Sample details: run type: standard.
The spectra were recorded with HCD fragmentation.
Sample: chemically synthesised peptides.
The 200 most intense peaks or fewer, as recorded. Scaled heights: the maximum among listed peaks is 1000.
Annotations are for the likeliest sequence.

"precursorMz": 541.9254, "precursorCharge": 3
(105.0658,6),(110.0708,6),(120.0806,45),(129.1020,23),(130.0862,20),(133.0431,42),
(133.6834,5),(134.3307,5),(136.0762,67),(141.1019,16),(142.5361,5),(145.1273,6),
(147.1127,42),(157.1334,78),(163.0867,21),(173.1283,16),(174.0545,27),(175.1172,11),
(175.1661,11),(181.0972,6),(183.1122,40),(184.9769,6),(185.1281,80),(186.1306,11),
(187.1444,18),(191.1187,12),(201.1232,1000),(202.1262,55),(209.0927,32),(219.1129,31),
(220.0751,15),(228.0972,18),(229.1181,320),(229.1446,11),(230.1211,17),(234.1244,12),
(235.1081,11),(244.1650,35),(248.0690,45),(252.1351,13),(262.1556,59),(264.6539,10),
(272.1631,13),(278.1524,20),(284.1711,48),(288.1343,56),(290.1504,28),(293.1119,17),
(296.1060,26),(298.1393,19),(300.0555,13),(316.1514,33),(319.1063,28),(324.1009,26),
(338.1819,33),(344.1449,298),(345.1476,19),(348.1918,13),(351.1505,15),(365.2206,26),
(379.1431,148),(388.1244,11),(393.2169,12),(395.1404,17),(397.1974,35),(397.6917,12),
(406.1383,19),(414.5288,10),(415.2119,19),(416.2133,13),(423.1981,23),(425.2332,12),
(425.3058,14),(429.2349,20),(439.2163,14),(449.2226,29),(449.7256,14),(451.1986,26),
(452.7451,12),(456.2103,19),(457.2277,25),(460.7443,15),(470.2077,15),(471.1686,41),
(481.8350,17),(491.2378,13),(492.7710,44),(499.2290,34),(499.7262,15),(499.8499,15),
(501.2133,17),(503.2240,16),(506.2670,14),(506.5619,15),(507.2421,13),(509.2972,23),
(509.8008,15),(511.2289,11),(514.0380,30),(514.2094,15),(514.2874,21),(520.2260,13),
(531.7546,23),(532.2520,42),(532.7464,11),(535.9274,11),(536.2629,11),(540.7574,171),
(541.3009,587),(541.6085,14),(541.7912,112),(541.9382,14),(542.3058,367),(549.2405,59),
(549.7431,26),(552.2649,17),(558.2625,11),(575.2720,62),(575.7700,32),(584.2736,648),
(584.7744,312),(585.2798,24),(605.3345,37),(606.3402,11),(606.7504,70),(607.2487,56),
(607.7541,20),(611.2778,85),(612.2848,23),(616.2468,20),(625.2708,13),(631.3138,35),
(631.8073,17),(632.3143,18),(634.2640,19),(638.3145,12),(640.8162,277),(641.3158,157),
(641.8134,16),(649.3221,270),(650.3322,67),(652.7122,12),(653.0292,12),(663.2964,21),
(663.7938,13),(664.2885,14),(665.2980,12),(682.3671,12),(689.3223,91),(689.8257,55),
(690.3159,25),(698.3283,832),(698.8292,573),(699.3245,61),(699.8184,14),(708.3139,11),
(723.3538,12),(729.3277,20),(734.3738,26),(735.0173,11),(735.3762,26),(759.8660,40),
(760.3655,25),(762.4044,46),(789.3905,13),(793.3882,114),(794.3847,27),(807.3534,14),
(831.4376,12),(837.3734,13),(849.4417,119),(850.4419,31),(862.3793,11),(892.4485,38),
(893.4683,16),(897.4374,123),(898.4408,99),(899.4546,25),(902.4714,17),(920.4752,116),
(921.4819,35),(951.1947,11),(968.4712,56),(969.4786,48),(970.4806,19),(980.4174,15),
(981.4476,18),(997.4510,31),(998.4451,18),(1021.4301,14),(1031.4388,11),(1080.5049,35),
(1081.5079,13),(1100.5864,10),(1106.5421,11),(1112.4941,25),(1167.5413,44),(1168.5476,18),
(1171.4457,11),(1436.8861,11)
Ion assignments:
mz,ion
147.1127,y1 +K
284.1711,y2 +H
415.2119,y3 +M
552.2649,y4 +H
649.3221,y5 +P
762.4044,y6 +L
849.4417,y7 +S
920.4752,y8 +A
460.7443,y8^2
1080.5049,y9 +C[+57.0215]
1167.5413,y10 +S
584.2736,y10^2
640.8162,y11^2 +I
698.3283,y12^2 +D
229.1181,b2 +DL
344.1449,b3 +D
457.2277,b4 +I
129.1020,y1-H2O
130.0862,y1-NH3
831.4376,y7-H2O
902.4714,y8-H2O
531.7546,y9-H2O^2
575.2720,y10-H2O^2
631.8073,y11-H2O^2
689.3223,y12-H2O^2
439.2163,b4-H2O
201.1232,a2
316.1514,a3
429.2349,a4
535.9274,parent-H2O^3
220.0751,int. SC[+57.0215]-CO
248.0690,int. SC[+57.0215]
319.1063,int. SC[+57.0215]A
406.1383,int. SC[+57.0215]AS
110.0708,imm H
133.0431,imm C(cam)
202.1262,a2 isotope
230.1211,b2 isotope
345.1476,b3 isotope
536.2629,parent-H2O^3 isotope
575.7700,y10-H2O^2 isotope
584.7744,y10^2 isotope
585.2798,y10^2 2nd isotope
632.3143,y11-H2O^2 isotope
641.3158,y11^2 isotope
641.8134,y11^2 2nd isotope
689.8257,y12-H2O^2 isotope
698.8292,y12^2 isotope
699.3245,y12^2 2nd isotope
850.4419,y7 isotope
921.4819,y8 isotope
1081.5079,y9 isotope
1168.5476,y10 isotope
Top hit: DLDISC[+57.0215]ASLPHMHK (99%)
Modifications: carbamidomethylation on C6 | Chemical formula: C68H110N20O22S2 | Calculated mass: 1622.7545 Da | Error: -0.1 ppm